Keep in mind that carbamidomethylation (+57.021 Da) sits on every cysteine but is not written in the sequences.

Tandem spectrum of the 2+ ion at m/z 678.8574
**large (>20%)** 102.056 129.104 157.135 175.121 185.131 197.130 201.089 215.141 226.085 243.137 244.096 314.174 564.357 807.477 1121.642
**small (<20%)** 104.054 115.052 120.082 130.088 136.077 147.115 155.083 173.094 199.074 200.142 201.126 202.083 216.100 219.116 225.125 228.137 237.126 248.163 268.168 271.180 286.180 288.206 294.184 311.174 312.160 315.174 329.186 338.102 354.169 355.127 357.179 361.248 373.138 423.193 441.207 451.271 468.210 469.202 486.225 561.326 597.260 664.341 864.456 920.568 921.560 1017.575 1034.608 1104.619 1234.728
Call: [Acetyl]-IS[Phospho]NLKDLYLR (firm)
PTMs: acetylation on the N-terminus and phosphorylation on S2
Elemental formula: C58H98N15O20P
Precursor mass error: +11.2 ppm
Explained intensity: 19%
Fragment annotation: {"y(1)": 175.121, "y(2)": 288.206, "y(3)": 451.271, "y(4)": 564.357, "y(6)": 807.477, "y(7)": 920.568, "y(8)": 1034.608, "y(2)-NH3": 271.180, "b(2)-H3PO4": 225.125, "imm Y": 136.077, "y(7)+i": 921.560}

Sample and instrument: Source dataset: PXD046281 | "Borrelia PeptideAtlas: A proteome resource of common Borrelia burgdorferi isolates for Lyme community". Material from Borreliella burgdorferi was analysed.